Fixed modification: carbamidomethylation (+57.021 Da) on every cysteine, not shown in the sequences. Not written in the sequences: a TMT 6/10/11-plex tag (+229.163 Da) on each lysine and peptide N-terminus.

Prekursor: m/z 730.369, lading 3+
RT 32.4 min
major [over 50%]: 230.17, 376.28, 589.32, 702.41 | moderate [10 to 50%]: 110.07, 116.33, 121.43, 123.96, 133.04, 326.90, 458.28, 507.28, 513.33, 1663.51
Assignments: 230.17 is intact tag, 589.32 is b3, 702.41 is b4, 376.28 is y1, 110.07 is imm(H), 513.33 is y2, 458.28 is b2, 133.04 is imm(C(cam))
ID: EVMICPDSSLEDAHK (confidence 90%)
Mods: only the fixed ones
Source protein: Parkinson disease protein 7 homolog (park7, Q5XJ36)
Residues: 49-63
Organism: Danio rerio
Stretches of unproven order: E1-V2, C5-A13

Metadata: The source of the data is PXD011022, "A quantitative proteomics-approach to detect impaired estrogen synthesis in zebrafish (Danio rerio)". Source organism: Danio rerio. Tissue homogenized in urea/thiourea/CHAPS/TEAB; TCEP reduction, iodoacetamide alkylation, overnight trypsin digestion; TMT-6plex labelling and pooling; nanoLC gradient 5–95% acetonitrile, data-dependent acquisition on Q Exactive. Recorded for this sample: material: liver; time: 21 days exposure. Enzyme: trypsin. Mass spectrometer used: Q Exactive.